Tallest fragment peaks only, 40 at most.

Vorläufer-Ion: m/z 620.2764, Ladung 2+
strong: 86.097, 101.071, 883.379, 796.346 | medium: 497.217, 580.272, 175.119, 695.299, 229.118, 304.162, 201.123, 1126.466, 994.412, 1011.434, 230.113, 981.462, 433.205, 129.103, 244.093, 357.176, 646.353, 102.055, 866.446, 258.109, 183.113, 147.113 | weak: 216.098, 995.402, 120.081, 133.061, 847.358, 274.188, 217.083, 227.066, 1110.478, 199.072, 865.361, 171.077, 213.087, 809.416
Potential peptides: {"LDQSTDFEER": "secure, 99%"}
Mods: none; Elemental formula: C51H78N14O22; Monoisotopic mass: 1238.5415 Da; Protein: Smoothelin (SMTN, P53814); Position in protein: 596-605; Measured neutral mass: 1238.538 Da
Annotation: 86.097 = L/I immonium; 101.071 = Q immonium; 102.055 = E immonium; 120.081 = F immonium; 175.119 = y1; 199.072 = internal-TD-18; 201.123 = a2; 216.098 = internal-QS; 217.083 = internal-TD; 229.118 = b2; 244.093 = internal-DQ; 304.162 = y2; 357.176 = b3; 433.205 = y3; 497.217 = y8-18^2+; 580.272 = y4; 695.299 = y5; 796.346 = y6; 865.361 = y7-18; 883.379 = y7; 994.412 = y8-17; 1011.434 = y8; 1126.466 = y9

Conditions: The biological source of the sample is Homo sapiens. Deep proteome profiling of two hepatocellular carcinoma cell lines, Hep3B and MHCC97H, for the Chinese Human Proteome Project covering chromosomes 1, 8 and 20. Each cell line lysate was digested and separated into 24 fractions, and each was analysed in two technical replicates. Recorded for this sample: run type: fraction series; strain: Hep3B; material: cells; health: hepatocellular carcinoma; method: Q Exactive, data-dependent LC-MS/MS; fraction: fraction 14. Ions fragmented via HCD.